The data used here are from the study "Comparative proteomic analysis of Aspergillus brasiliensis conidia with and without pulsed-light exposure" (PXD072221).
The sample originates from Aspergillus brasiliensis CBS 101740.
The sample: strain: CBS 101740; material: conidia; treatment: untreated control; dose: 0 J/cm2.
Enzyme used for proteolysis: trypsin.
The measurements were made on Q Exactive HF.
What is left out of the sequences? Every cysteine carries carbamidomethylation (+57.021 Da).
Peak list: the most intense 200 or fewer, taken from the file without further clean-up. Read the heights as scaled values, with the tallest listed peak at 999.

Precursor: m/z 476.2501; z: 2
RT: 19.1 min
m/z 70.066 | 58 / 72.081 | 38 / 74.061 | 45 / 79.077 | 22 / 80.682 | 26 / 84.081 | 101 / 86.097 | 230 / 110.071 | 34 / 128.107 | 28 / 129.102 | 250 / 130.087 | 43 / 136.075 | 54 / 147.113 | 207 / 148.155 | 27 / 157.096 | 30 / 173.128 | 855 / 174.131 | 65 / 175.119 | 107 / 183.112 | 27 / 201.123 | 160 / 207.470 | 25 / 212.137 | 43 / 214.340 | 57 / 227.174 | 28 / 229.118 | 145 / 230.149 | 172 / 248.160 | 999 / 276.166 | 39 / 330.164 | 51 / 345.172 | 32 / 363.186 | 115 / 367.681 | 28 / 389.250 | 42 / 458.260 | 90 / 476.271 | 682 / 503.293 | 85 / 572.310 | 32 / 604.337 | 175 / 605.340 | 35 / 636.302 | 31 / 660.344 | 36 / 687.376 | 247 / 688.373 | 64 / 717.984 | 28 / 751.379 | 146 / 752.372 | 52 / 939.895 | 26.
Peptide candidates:
1. SIM[+15.9949]TNLTR (0.99)
Modifications: oxidation on M3
Formula: C38H70N12O14S
Calculated monoisotopic mass: 950.4855 Da
Precursor error: +0.1 ppm
Share of listed intensity explained: 40%
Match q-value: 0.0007
Protein match: Glutamate decarboxylase (ASPBRDRAFT_46120, A0A1L9UAY6)
Species: Aspergillus brasiliensis
Observed mass: 950.486 Da
Order not shown by the fragments: S1-I2
Explained peaks: 175.119 is y1; 276.166 is y2; 389.250 is y3; 503.293 is y4; 604.337 is y5; 751.379 is y6; 201.123 is b2; 687.376 is y6-CH4SO; 367.681 is y6-NH3++; 183.112 is b2-H2O; 173.128 is a2; 74.061 is imm. T; 86.097 is imm. L/I; 174.131 is a2 iso1; 605.340 is y5 iso1; 688.373 is y6-CH4SO iso1